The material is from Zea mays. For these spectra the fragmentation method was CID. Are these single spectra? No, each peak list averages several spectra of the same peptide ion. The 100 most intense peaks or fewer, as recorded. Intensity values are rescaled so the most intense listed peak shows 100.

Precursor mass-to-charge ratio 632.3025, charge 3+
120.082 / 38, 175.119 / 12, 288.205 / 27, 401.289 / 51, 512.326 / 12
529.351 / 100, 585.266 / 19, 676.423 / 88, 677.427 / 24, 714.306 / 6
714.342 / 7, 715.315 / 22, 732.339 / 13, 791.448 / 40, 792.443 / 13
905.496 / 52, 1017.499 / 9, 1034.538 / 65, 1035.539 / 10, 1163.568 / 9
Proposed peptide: ENINNFEENDFQILR
Certainty: 0.99
Monoisotopic mass: 1893.8857 Da
Order taken from the database: E1-N5
Explained peaks: 175.119 y1 | 288.205 y2 | 401.289 y3 | 529.351 y4 | 676.423 y5 | 791.448 y6 | 905.496 y7 | 1034.538 y8 | 1163.568 y9 | 585.266 b5 | 732.339 b6 | 512.326 y4-17 | 1017.499 y8-17 | 714.342 b6-18 | 715.315 b6-17 | 120.082 immonium F | 677.427 y5 M+1 | 792.443 y6 M+1 | 1035.539 y8 M+1